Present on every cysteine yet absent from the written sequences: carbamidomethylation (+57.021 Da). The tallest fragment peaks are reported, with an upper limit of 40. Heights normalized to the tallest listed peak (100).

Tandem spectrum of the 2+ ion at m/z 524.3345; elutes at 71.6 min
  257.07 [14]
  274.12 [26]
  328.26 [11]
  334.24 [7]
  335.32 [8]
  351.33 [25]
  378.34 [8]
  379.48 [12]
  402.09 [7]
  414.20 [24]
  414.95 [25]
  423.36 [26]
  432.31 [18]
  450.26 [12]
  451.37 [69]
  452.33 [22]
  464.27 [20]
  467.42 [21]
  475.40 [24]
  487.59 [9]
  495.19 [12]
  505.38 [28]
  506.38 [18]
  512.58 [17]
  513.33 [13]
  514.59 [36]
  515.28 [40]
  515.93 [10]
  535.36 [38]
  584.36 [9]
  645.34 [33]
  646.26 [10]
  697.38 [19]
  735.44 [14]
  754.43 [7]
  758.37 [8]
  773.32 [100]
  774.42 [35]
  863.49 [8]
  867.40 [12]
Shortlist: {"ALQSLALGLR[Label:13C(6)]": "high, 99%"}
Mods: a heavy SILAC label on R10 | Monoisotopic mass: 1046.6544 Da | Matched intensity: 28% | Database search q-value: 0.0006
What each peak is: 334.24: y3-NH3, 351.33: y3, 432.31: y8^2, 464.27: y4, 495.19: b5-H2O, 513.33: b5, 515.28: precursor-H2O^2, 535.36: y5, 584.36: b6, 697.38: b7, 735.44: y7, 754.43: b8, 863.49: y8, 867.40: b9

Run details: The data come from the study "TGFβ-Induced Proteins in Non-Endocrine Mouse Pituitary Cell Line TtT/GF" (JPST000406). The analysed material came from Mus musculus. The study asks which proteins are induced by TGFβ in the mouse pituitary cell line TtT/GF, which has folliculostellate and pericyte-like properties. SILAC was used: vehicle-treated cells in light medium were mixed with heavy-labelled cells treated with TGFβ or with the TGFβ receptor I inhibitor SB431542, in three experiments, with fractionated samples measured twice. Sample details: strain: TtT/GF; material: cultured cells; silac mix: vehicle (light) and TGFβ (heavy); fraction: fraction 24. The proteins were cleaved with trypsin. Instrument of acquisition: LTQ Orbitrap. Fragment masses are of low resolution, good to about 0.5 m/z.